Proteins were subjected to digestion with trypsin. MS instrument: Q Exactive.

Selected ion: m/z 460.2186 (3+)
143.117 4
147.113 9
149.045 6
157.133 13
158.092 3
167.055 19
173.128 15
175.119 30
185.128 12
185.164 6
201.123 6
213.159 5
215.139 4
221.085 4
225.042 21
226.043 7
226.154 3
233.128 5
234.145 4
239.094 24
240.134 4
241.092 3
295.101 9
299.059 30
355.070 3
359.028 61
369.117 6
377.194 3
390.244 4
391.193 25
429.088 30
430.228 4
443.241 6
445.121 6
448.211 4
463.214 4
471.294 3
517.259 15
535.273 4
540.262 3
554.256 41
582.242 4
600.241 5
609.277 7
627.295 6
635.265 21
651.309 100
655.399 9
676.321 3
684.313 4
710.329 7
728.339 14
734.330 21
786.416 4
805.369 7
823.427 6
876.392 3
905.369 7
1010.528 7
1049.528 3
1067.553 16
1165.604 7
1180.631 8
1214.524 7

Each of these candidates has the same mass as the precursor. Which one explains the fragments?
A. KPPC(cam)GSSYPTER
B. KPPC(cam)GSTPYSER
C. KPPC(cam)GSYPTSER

Answer: B
Totals of matched b and y ions: 4 for A, 8 for B and 5 for C.

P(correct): 0.99
Fragment annotation:
158.09,y1-NH3
175.12,y1
226.15,b2
391.19,y3
540.26,b5
554.26,y4
600.24,internal PPC(cam)GST
609.28,b6-H2O
627.30,b6
651.31,y5
710.33,b7-H2O
728.34,b7